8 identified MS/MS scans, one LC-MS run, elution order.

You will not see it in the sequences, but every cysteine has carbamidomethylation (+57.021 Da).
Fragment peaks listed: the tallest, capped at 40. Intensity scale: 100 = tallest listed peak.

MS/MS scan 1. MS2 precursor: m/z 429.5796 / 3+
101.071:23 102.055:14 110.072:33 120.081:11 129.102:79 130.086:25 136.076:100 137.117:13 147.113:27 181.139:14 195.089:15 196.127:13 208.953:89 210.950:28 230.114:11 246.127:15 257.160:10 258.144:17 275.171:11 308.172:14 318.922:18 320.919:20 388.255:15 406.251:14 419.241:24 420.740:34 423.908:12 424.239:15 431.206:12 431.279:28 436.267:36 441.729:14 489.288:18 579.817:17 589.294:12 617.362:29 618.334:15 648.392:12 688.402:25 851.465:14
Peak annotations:
ion	m/z
Q immonium	101.071
H immonium	110.072
y1-H2O+	129.102
y1-NH3+	130.086
Y immonium	136.076
y1+	147.113
int. GH	195.089
int. TQ	230.114
y2-H2O+	257.160
y2-NH3+	258.144
y2+	275.171
int. LGH	308.172
y3+	388.255
b4-NH3+	419.241
parent-NH3+++	423.908
parent-NH3+++ isotope	424.239
b4+	436.267
b8-NH3++	441.729
y10++	579.817
y5+	617.362
y6+	688.402
y7+	851.465
First choice: KLGHYATQLQK [99%]
PTMs: none | Protein's organism: Homo sapiens | Precursor neutral mass: 1285.717 Da | Order not fixed by the main ion series: L2-H4, T7-Q8

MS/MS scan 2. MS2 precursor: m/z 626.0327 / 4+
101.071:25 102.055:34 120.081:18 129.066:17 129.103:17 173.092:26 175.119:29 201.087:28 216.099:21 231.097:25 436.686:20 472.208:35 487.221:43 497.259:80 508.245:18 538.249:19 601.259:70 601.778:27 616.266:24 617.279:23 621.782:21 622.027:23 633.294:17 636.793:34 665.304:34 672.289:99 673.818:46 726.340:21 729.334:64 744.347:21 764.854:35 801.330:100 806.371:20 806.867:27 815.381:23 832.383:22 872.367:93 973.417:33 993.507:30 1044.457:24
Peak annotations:
ion	m/z
a2+	101.071
E immonium	102.055
b2+	129.066
int. AT	173.092
y1+	175.119
y4+++	201.087
b3+	216.099
y7++	436.686
y3+	472.208
b5+	487.221
b10++	508.245
b6+	616.266
parent-NH3++++	621.782
parent-NH3++++ isotope	622.027
b13++	636.793
b14++	665.304
y5+	672.289
b15++	729.334
b16++	764.854
y6+	801.330
b17-H2O++	806.371
b17-NH3++	806.867
b17++	815.381
y7+	872.367
y8+	973.417
y9+	1044.457
First choice: AGSRDEKAEAGEAGQATAEAECHR [99%]
PTMs: only the fixed ones | Protein's organism: Homo sapiens | Precursor neutral mass: 2500.102 Da | Order not fixed by the main ion series: A1-G2, R4-D5, K7-A10, G11-A13, C22-H23

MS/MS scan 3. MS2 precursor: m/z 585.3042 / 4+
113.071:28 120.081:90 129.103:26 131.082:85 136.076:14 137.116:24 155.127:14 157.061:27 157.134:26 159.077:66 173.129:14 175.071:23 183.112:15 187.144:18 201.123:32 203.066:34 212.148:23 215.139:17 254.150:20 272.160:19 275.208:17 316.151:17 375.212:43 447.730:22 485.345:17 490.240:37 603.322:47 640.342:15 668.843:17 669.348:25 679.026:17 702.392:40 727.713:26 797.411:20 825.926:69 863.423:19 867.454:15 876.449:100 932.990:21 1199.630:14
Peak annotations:
ion	m/z
y1-H2O+	129.103
a2+	175.071
b2+	203.066
int. ISA-H2O	254.150
int. ISA	272.160
y2+	275.208
b3+	316.151
y4+	485.345
y11++	668.843
y11++ isotope	669.348
y14++	797.411
y15++	825.926
y16++	876.449
y17++	932.990
y10+	1199.630
First choice: SDISALTGGTVHLDEDQNPIKK [90%]
PTMs: none | Protein's organism: Homo sapiens | Precursor neutral mass: 2337.188 Da | Order not fixed by the main ion series: S1-D2, S4-A5, G9-V11, L13-N18, P19-I20

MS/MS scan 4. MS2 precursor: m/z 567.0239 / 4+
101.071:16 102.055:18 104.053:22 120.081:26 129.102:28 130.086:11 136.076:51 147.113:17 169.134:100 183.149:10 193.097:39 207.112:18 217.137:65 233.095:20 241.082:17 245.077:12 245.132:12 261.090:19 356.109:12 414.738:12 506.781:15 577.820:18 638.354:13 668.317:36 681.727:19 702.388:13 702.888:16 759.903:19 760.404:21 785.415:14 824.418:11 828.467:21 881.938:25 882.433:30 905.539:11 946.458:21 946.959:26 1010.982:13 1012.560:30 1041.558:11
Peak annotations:
ion	m/z
Q immonium	101.071
E immonium	102.055
M immonium	104.053
F immonium	120.081
y1-H2O+	129.102
y1-NH3+	130.086
Y immonium	136.076
y1+	147.113
a2+	217.137
b2+	245.132
y5+	638.354
y11++	702.388
y11++ isotope	702.888
y12++	759.903
y12++ isotope	760.404
y6+	785.415
y13++	824.418
y14++	881.938
y14++ isotope	882.433
y15++	946.458
y15++ isotope	946.959
y16++	1010.982
y8+	1041.558
First choice: LMEEDEDAYKKQFSQYIK [99%]
PTMs: none | Protein's organism: Homo sapiens | Precursor neutral mass: 2264.066 Da | Order not fixed by the main ion series: L1-M2, A8-K10, K11-Q12, S14-I17

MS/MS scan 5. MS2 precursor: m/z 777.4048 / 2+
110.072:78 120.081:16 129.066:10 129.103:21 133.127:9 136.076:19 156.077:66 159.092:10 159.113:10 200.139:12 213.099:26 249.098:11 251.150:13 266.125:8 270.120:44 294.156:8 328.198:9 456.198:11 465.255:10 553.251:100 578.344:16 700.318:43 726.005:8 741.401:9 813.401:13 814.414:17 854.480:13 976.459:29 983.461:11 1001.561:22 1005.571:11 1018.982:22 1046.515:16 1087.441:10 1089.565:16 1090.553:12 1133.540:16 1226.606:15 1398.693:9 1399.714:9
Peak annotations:
ion	m/z
H immonium	110.072
F immonium	120.081
Y immonium	136.076
y1+	156.077
W immonium	159.092
b2+	200.139
y2+	213.099
int. HL	251.150
int. QH	266.125
y3+	270.120
b3+	328.198
y4+	456.198
b4+	465.255
y5+	553.251
b5+	578.344
y6+	700.318
b6+	741.401
y7+	813.401
b7+	854.480
y8+	976.459
b8+	1001.561
y9+	1089.565
y10+	1226.606
First choice: AKQHLYIFPWGGH [99%]
PTMs: none | Protein's organism: Homo sapiens | Precursor neutral mass: 1552.795 Da | Order not fixed by the main ion series: A1-K2

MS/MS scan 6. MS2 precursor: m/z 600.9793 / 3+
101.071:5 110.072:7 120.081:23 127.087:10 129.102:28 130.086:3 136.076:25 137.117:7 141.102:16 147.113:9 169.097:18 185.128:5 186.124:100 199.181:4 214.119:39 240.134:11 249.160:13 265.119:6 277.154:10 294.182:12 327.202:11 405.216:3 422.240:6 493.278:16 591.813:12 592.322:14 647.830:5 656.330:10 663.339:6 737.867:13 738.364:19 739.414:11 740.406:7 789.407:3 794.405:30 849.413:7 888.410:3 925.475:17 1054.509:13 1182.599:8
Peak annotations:
ion	m/z
Q immonium	101.071
F immonium	120.081
y1-H2O+	129.102
y1-NH3+	130.086
Y immonium	136.076
y1+	147.113
a2+	186.124
b2+	214.119
y2-NH3+	277.154
y2+	294.182
b3+	327.202
y3-NH3+	405.216
y3+	422.240
y4+	493.278
y10++	591.813
y11-NH3++	647.830
y11++	656.330
y12++	737.867
y12++ isotope	738.364
y6+	739.414
y13++	794.405
y8+	925.475
y9+	1054.509
y10+	1182.599
First choice: NVLYEKEGEFVAQFK [99%]
PTMs: none | Protein's organism: Homo sapiens | Precursor neutral mass: 1799.916 Da | Order not fixed by the main ion series: N1-V2, G8-E9, F10-V11

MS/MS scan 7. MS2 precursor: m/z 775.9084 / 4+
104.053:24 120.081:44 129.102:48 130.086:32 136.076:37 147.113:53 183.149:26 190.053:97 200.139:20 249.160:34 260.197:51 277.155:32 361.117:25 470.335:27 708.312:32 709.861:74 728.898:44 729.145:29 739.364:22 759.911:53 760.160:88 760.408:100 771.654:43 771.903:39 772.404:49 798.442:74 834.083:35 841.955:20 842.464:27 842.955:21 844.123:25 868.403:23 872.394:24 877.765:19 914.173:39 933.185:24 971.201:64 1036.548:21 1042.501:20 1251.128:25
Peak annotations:
ion	m/z
M immonium	104.053
y1-H2O+	129.102
y1-NH3+	130.086
y1+	147.113
b1+	190.053
y2+	260.197
b3+	361.117
y4+	470.335
b6+	708.312
y12++	709.861
parent-CH4SO++++	759.911
parent-CH4SO++++ isotope	760.160
parent-CH4SO++++ 2nd isotope	760.408
parent-NH3++++	771.654
parent-NH3++++ isotope	771.903
y21+++	798.442
b22+++	834.083
b15++	841.955
b15++ isotope	842.464
y22+++	844.123
b23+++	877.765
y24+++	914.173
y25+++	933.185
y26+++	971.201
First choice: [Acetyl]-M[Oxidation]NGPLHPRPLVALLDGRDCTVEMPILK [90%]
PTMs: acetylation on the N-terminus and oxidation on M1 | Precursor neutral mass: 3099.604 Da | Order not fixed by the main ion series: P4-L5, P7-D15, G16-E22, P24-I25

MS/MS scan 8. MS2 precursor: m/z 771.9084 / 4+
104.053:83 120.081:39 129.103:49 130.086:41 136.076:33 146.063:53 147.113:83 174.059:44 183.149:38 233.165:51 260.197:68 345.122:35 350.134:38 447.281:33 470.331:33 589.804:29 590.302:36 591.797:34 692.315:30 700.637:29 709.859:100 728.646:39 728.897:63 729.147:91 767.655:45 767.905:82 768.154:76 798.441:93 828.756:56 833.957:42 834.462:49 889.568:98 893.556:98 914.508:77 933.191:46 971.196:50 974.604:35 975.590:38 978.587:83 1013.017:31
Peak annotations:
ion	m/z
M immonium	104.053
y1-H2O+	129.103
y1-NH3+	130.086
a1+	146.063
y1+	147.113
b1+	174.059
y2+	260.197
b3+	345.122
y4+	470.331
b6+	692.315
y12++	709.859
y26++++	728.646
y26++++ isotope	728.897
y26++++ 2nd isotope	729.147
parent-NH3++++	767.655
parent-NH3++++ isotope	767.905
parent-NH3++++ 2nd isotope	768.154
y21+++	798.441
b22+++	828.756
b15++	833.957
b15++ isotope	834.462
y25+++	933.191
y26+++	971.196
First choice: [Acetyl]-MNGPLHPRPLVALLDGRDCTVEMPILK [90%]
PTMs: acetylation on the N-terminus | Precursor neutral mass: 3083.604 Da | Order not fixed by the main ion series: P4-H6, P7-D15, G16-E22, P24-I25

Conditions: Sample origin: Homo sapiens. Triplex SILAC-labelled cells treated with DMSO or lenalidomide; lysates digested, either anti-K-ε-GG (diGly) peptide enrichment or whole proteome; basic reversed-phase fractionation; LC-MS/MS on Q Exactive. Recorded for this sample: extract: whole proteome; method: triplex SILAC (light/medium/heavy), basic reversed-phase fractionation, Q Exactive; silac mix: light DMSO, medium lenalidomide 1 uM, heavy lenalidomide 10 uM; fraction: 04. MS/MS fragmentation: HCD.